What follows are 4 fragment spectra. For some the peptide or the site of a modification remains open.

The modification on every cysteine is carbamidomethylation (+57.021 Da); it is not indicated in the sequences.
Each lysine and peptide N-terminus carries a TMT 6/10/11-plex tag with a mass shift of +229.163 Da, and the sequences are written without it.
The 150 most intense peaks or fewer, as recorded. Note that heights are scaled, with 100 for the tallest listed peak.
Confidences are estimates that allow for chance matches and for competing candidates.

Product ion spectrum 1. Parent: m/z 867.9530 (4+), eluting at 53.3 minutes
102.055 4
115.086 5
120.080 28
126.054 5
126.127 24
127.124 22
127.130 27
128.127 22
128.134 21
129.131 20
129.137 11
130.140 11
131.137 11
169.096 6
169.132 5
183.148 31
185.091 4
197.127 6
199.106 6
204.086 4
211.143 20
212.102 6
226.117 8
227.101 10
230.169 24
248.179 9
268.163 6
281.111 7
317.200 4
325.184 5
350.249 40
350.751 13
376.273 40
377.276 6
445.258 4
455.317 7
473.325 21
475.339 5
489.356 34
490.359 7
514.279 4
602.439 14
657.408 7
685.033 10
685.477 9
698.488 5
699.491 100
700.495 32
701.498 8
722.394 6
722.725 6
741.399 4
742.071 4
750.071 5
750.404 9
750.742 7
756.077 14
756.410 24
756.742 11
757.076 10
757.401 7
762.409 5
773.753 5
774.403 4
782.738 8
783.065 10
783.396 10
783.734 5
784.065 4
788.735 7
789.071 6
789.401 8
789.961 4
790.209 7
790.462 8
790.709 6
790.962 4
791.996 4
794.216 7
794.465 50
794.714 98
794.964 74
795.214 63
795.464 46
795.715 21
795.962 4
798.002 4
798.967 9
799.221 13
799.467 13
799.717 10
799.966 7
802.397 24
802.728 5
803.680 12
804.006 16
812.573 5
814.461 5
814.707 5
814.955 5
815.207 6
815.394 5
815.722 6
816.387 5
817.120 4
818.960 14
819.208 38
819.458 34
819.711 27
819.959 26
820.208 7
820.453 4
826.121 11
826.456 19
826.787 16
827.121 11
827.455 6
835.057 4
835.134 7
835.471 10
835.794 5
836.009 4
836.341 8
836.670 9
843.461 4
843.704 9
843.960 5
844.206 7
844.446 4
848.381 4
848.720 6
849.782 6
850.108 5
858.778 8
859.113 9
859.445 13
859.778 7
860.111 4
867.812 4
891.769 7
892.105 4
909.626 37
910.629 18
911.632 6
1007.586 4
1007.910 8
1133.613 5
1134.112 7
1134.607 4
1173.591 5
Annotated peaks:
y1 +K: 376.273
y2 +L: 489.356
y3 +L: 602.439
y4 +P: 699.491
y4(2+): 350.249
y5 +L: 812.573
y6 +P: 909.626
y6(2+): 455.317
b1 +S: 317.200
b2 +Q: 445.258
b3-H3PO4: 514.279
imm(E): 102.055
imm(F): 120.080
intact tag: 230.169
tag reporter: 126.127
tag reporter: 127.124
tag reporter: 127.130
tag reporter: 128.127
tag reporter: 128.134
tag reporter: 129.131
tag reporter: 129.137
tag reporter: 130.140
tag reporter: 131.137
y4(2+) isotope: 350.751
y1 isotope: 377.276
y2 isotope: 490.359
y4 isotope: 700.495
y4 2nd isotope: 701.498
y6 isotope: 910.629
y6 2nd isotope: 911.632
Hits:
  SQS[Phospho]S[Phospho]S[Phospho]QFRSQGKPIELTPLPLLK, unlikely
  SQS[Phospho]S[Phospho]SQFRS[Phospho]QGKPIELTPLPLLK, unlikely
  SQS[Phospho]SS[Phospho]QFRS[Phospho]QGKPIELTPLPLLK, unlikely
  SQS[Phospho]S[Phospho]SQFRSQGKPIELT[Phospho]PLPLLK, unlikely
Same sequence; the site is what is uncertain.
Neutral mass: 3467.783 Da

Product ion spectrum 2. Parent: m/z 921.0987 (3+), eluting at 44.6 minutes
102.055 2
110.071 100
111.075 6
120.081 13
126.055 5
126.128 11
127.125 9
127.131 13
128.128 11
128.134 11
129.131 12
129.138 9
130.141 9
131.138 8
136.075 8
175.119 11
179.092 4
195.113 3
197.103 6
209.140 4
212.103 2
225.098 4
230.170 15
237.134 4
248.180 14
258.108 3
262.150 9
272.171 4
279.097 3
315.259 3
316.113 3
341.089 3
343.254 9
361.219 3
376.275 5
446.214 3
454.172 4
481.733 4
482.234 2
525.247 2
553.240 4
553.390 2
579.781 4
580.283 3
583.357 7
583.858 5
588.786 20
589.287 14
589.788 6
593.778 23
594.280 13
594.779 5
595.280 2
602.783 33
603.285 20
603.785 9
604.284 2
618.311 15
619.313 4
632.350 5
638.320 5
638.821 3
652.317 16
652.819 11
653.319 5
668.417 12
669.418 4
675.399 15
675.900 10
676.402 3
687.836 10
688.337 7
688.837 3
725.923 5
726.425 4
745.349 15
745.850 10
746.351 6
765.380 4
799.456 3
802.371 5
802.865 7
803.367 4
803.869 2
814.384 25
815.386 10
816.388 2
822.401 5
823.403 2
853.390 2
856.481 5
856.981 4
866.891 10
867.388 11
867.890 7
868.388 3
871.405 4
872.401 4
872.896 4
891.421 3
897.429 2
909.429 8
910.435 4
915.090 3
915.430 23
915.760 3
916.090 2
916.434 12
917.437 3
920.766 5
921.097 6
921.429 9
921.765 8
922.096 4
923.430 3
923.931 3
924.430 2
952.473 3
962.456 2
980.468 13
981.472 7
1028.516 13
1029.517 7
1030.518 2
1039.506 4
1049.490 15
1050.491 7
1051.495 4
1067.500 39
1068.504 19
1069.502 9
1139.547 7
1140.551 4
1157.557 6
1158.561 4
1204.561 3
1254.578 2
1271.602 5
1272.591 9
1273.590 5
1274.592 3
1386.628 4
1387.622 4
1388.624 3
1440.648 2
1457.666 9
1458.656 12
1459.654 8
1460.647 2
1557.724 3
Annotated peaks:
y1 +R: 175.119
y2 +S: 262.150
y3 +V: 361.219
y6 +PY[Phospho]L: 814.384
y7 +T: 915.430
y8 +I: 1028.516
y9 +E: 1157.557
y10 +N: 1271.602
y11 +D: 1386.628
y12 +A: 1457.666
b1 +L: 343.254
b3 +CD: 618.311
b4 +F: 765.380
b5 +G: 822.401
b6 +S: 909.429
b7 +A: 980.468
b8 +S: 1067.500
b9 +H: 1204.561
b9(2+): 602.783
b10(2+) +V: 652.317
b11(2+) +A: 687.836
b12(2+) +D: 745.349
b13(2+) +N: 802.371
b14(2+) +E: 866.891
b15(2+) +I: 923.430
y7-H2O: 897.429
y9-H2O: 1139.547
y10-NH3: 1254.578
y12-NH3: 1440.648
b6-H2O: 891.421
b7-H2O: 962.456
b8-H2O: 1049.490
b9-H2O(2+): 593.778
a1: 315.259
a7: 952.473
a8: 1039.506
precursor-NH3(3+): 915.090
precursor(3+): 920.766
internal SH-CO: 197.103
internal HV-CO: 209.140
internal SH: 225.098
internal HV: 237.134
internal PY[Phospho]: 341.089
internal PY[Phospho]L: 454.172
internal PY[Phospho]LV: 553.240
imm(E): 102.055
imm(H): 110.071
imm(F): 120.081
imm(Y): 136.075
intact tag: 230.170
tag reporter: 126.128
tag reporter: 127.125
tag reporter: 127.131
tag reporter: 128.128
tag reporter: 128.134
tag reporter: 129.131
tag reporter: 129.138
tag reporter: 130.141
tag reporter: 131.138
imm(H) isotope: 111.075
b9-H2O(2+) isotope: 594.280
b9-H2O(2+) 2nd isotope: 594.779
b9-H2O(2+) 3rd isotope: 595.280
b9(2+) isotope: 603.285
b9(2+) 2nd isotope: 603.785
b9(2+) 3rd isotope: 604.284
b3 isotope: 619.313
b10(2+) isotope: 652.819
b10(2+) 2nd isotope: 653.319
b11(2+) isotope: 688.337
b11(2+) 2nd isotope: 688.837
b12(2+) isotope: 745.850
b12(2+) 2nd isotope: 746.351
y6 isotope: 815.386
y6 2nd isotope: 816.388
b5 isotope: 823.403
b14(2+) isotope: 867.388
b14(2+) 2nd isotope: 867.890
b14(2+) 3rd isotope: 868.388
b6 isotope: 910.435
y7 isotope: 916.434
y7 2nd isotope: 917.437
precursor(3+) isotope: 921.097
precursor(3+) 2nd isotope: 921.429
precursor(3+) 3rd isotope: 921.765
b15(2+) isotope: 923.931
b15(2+) 2nd isotope: 924.430
b7 isotope: 981.472
y8 isotope: 1029.517
y8 2nd isotope: 1030.518
b8-H2O isotope: 1050.491
b8-H2O 2nd isotope: 1051.495
b8 isotope: 1068.504
b8 2nd isotope: 1069.502
y9-H2O isotope: 1140.551
y9 isotope: 1158.561
y11 isotope: 1387.622
y11 2nd isotope: 1388.624
Hits:
  LCDFGSASHVADNEITPY[Phospho]LVSR isolated at M+1, confident
Share of listed intensity explained: 76%
Neutral mass: 2760.274 Da (M+1 peak)

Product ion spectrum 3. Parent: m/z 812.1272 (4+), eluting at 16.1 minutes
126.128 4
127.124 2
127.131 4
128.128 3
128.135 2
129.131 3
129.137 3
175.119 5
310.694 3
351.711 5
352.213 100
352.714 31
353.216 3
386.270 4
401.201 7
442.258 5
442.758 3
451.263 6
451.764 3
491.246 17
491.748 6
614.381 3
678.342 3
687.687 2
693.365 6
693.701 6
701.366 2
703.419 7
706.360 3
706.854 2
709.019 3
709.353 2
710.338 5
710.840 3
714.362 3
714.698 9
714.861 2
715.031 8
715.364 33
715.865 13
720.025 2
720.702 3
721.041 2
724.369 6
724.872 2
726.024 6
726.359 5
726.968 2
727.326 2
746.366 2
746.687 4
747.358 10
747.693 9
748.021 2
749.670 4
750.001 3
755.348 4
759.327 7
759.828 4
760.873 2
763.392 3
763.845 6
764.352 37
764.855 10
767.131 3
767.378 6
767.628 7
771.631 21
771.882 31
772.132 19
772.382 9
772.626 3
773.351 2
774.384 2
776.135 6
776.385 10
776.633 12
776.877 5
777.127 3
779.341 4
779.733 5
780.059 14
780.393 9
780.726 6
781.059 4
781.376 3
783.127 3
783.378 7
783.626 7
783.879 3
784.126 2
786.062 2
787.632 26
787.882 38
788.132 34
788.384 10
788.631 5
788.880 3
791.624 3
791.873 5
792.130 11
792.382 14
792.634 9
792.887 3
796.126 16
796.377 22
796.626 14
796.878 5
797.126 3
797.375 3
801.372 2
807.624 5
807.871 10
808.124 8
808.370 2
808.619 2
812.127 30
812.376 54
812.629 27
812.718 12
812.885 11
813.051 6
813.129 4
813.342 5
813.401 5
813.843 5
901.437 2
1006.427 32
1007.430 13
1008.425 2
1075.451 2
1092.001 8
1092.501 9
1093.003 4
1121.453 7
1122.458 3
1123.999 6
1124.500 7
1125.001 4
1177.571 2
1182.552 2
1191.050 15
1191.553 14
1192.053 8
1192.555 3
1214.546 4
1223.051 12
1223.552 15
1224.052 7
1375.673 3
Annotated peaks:
y1 +R: 175.119
y14: 1006.427
y15 +N[Deamidated]: 1121.453
y25(2+): 1123.999
y25(3+): 749.670
y27(2+) +PT: 1223.051
b1 +R: 386.270
b3(2+) +PH: 310.694
b4(2+) +T[Phospho]: 401.201
b10(2+): 715.364
b16(3+): 709.019
b17(3+) +N[Deamidated]: 747.358
y25-CH4SO(2+): 1092.001
y27-CH4SO(2+): 1191.050
y27-NH3(2+): 1214.546
b4-H3PO4: 703.419
b4-H2O: 783.378
b4-H3PO4(2+): 352.213
b6-H3PO4(2+): 451.263
b6-H2O(2+): 491.246
b10-H2O(2+): 706.360
precursor-H3PO4(4+): 787.632
precursor-CH4SO(4+): 796.126
precursor-H2O(4+): 807.624
precursor-NH3(4+): 807.871
precursor(4+): 812.127
tag reporter: 126.128
tag reporter: 127.124
tag reporter: 127.131
tag reporter: 128.128
tag reporter: 128.135
tag reporter: 129.131
tag reporter: 129.137
b4-H3PO4(2+) isotope: 352.714
b4-H3PO4(2+) 2nd isotope: 353.216
b6-H3PO4(2+) isotope: 451.764
b6-H2O(2+) isotope: 491.748
b16(3+) isotope: 709.353
b10(2+) isotope: 715.865
b17(3+) isotope: 747.693
b17(3+) 2nd isotope: 748.021
y25(3+) isotope: 750.001
precursor-H3PO4(4+) isotope: 787.882
precursor-H3PO4(4+) 2nd isotope: 788.132
precursor-H3PO4(4+) 3rd isotope: 788.384
precursor-CH4SO(4+) isotope: 796.377
precursor-CH4SO(4+) 2nd isotope: 796.626
precursor-CH4SO(4+) 3rd isotope: 796.878
precursor-NH3(4+) isotope: 808.124
precursor-NH3(4+) 2nd isotope: 808.370
precursor-NH3(4+) 3rd isotope: 808.619
precursor(4+) isotope: 812.376
precursor(4+) 2nd isotope: 812.629
precursor(4+) 3rd isotope: 812.885
y14 isotope: 1007.430
y14 2nd isotope: 1008.425
y25-CH4SO(2+) isotope: 1092.501
y25-CH4SO(2+) 2nd isotope: 1093.003
y15 isotope: 1122.458
y25(2+) isotope: 1124.500
y25(2+) 2nd isotope: 1125.001
y27-CH4SO(2+) isotope: 1191.553
y27-CH4SO(2+) 2nd isotope: 1192.053
y27-CH4SO(2+) 3rd isotope: 1192.555
y27(2+) isotope: 1223.552
y27(2+) 2nd isotope: 1224.052
Hits:
  RPHT[Phospho]PTPGIYM[Oxidation]GRPTHN[Deamidated]GGGGGGGGSSSGGR, probable
Share of listed intensity explained: 62%
Neutral mass: 3244.480 Da

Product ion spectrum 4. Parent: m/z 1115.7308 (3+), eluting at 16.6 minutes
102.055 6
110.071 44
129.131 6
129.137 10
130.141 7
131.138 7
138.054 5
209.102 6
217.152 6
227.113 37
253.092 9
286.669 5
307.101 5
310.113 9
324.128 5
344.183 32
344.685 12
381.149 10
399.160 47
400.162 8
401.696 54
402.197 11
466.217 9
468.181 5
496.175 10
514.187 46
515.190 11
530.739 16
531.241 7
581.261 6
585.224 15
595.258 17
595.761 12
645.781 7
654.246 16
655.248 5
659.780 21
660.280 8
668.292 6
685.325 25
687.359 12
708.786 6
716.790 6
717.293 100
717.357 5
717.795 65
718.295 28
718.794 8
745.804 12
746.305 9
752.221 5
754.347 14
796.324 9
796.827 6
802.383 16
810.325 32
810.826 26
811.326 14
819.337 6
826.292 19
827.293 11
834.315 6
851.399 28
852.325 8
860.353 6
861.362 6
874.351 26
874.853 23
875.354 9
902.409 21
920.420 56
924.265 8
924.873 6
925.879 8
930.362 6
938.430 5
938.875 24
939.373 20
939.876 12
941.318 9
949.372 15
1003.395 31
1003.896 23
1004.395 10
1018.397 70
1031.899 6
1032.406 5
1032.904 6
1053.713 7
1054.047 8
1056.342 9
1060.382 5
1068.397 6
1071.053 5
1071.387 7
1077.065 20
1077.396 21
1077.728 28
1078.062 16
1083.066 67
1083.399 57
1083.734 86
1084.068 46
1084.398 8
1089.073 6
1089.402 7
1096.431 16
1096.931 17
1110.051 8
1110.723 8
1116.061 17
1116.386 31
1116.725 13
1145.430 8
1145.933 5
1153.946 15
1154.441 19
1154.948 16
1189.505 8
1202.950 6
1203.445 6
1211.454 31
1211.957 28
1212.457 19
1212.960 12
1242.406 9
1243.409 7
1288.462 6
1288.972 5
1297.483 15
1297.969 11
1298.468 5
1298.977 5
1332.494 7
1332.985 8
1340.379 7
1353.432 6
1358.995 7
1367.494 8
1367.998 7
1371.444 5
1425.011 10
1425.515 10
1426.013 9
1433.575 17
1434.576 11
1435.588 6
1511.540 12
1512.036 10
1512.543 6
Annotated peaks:
y2 +HA: 227.113
y4 +GD: 399.160
y5 +N[Deamidated]: 514.187
y6 +A: 585.224
y7 +S[Phospho]: 752.221
y9 +GD: 924.265
y13: 1340.379
b3(2+) +GRE: 286.669
b4 +D: 687.359
b4(2+): 344.183
b5 +D: 802.383
b5(2+): 401.696
b6(2+) +E: 466.217
b7(2+) +E: 530.739
b8 +E: 1189.505
b8(2+): 595.258
b9(2+) +E: 659.780
b10 +D: 1433.575
b10(2+): 717.293
b11(2+) +G: 745.804
b12(2+) +E: 810.325
b13(2+) +Q: 874.351
b14(2+) +E: 938.875
b15(2+) +E: 1003.395
b16(2+) +G: 1031.899
b17(2+) +E: 1096.431
b18(2+) +D: 1153.946
b19(2+) +D: 1211.454
b21(2+) +GD: 1297.483
y2-H2O: 209.102
y3-H2O: 324.128
y4-H2O: 381.149
y5-H2O: 496.175
y7-H3PO4: 654.246
y9-H3PO4: 826.292
y10-H3PO4: 941.318
y11-H3PO4: 1056.342
y13-H3PO4: 1242.406
y14-H3PO4: 1371.444
b10-NH3(2+): 708.786
b14-NH3(2+): 930.362
b18-NH3(2+): 1145.430
b21-H2O(2+): 1288.462
b23-H3PO4(2+): 1367.494
b24-H3PO4(2+): 1425.011
precursor-H3PO4(3+): 1083.066
precursor-NH3(3+): 1110.051
internal DH: 253.092
internal GDH: 310.113
imm(E): 102.055
imm(H): 110.071
tag reporter: 129.131
tag reporter: 129.137
tag reporter: 130.141
tag reporter: 131.138
b4(2+) isotope: 344.685
y4 isotope: 400.162
b5(2+) isotope: 402.197
y5 isotope: 515.190
b7(2+) isotope: 531.241
b8(2+) isotope: 595.761
y7-H3PO4 isotope: 655.248
b9(2+) isotope: 660.280
b10(2+) isotope: 717.795
b10(2+) 2nd isotope: 718.295
b10(2+) 3rd isotope: 718.794
b11(2+) isotope: 746.305
b12(2+) isotope: 810.826
b12(2+) 2nd isotope: 811.326
y9-H3PO4 isotope: 827.293
b13(2+) isotope: 874.853
b13(2+) 2nd isotope: 875.354
b14(2+) isotope: 939.373
b14(2+) 2nd isotope: 939.876
b15(2+) isotope: 1003.896
b15(2+) 2nd isotope: 1004.395
b16(2+) isotope: 1032.406
b16(2+) 2nd isotope: 1032.904
precursor-H3PO4(3+) isotope: 1083.399
precursor-H3PO4(3+) 2nd isotope: 1083.734
precursor-H3PO4(3+) 3rd isotope: 1084.068
b17(2+) isotope: 1096.931
b18-NH3(2+) isotope: 1145.933
b18(2+) isotope: 1154.441
b18(2+) 2nd isotope: 1154.948
b19(2+) isotope: 1211.957
b19(2+) 2nd isotope: 1212.457
b19(2+) 3rd isotope: 1212.960
y13-H3PO4 isotope: 1243.409
b21-H2O(2+) isotope: 1288.972
b23-H3PO4(2+) isotope: 1367.998
b24-H3PO4(2+) isotope: 1425.515
b24-H3PO4(2+) 2nd isotope: 1426.013
b10 isotope: 1434.576
b10 2nd isotope: 1435.588
Hits:
  GREDDEEEEDGEQEEGEDDGDS[Phospho]AN[Deamidated]GDHA, probable
Share of listed intensity explained: 72%
Neutral mass: 3344.171 Da

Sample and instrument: The sample was prepared from Danio rerio. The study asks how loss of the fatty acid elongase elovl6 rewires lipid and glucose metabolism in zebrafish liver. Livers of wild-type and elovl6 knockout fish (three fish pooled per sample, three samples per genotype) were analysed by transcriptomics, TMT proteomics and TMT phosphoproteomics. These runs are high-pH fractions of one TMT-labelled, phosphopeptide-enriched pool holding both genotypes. Proteins were subjected to digestion with trypsin. Acquired on Q Exactive Plus with HCD.